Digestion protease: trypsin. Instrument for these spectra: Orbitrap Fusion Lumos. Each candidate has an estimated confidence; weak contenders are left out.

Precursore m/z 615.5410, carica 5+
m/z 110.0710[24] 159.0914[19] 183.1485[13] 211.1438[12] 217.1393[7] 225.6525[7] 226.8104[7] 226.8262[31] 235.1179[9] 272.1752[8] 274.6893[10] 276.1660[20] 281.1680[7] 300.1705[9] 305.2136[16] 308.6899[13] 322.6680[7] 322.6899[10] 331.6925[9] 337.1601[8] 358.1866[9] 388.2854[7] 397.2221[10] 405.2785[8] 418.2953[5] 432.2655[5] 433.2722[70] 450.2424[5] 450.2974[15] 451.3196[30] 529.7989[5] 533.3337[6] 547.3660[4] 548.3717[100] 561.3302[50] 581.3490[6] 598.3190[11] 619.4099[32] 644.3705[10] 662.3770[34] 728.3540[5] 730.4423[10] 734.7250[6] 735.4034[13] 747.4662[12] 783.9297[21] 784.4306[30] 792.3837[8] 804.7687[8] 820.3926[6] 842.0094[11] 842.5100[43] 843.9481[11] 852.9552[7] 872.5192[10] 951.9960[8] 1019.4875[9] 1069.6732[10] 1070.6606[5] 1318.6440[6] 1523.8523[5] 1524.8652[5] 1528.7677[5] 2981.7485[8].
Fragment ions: [(110.0710, "imm. H"), (159.0914, "imm. W"), (183.1485, "int(PL-28)"), (211.1438, "int(PL)"), (235.1179, "int(HP)"), (272.1752, "int(LW-28)"), (274.6893, "y2(2+)"), (300.1705, "int(LW)"), (305.2136, "whole tag"), (337.1601, "int(AQH)"), (397.2221, "int(PLW)"), (405.2785, "a1"), (433.2722, "b1"), (450.2424, "int(LAQH)"), (451.3196, "y1"), (533.3337, "a2"), (548.3717, "y2"), (561.3302, "b2"), (619.4099, "y3"), (644.3705, "b3-18"), (662.3770, "b3"), (730.4423, "y4-17"), (734.7250, "y16(3+)"), (735.4034, "y10(2+)"), (747.4662, "y4"), (783.9297, "y11(2+)"), (784.4306, "y11(2+) 13C"), (804.7687, "y18(3+)"), (843.9481, "y12-17(2+)"), (872.5192, "b5")]
Suggested sequence: [TMTpro]-QQTPLWLAQHPHVMAFHQAPK[TMTpro] - firm, 99%
Elemental formula: C130[13C]14H219N35[15N]4O33S
Calculated mass: 3072.6729 Da
Cleavages seen: 10 of 20
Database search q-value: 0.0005
Precursor neutral mass: 3072.669 Da
Residues whose order the peaks leave open: P4-L5, W6-H10, H12-H17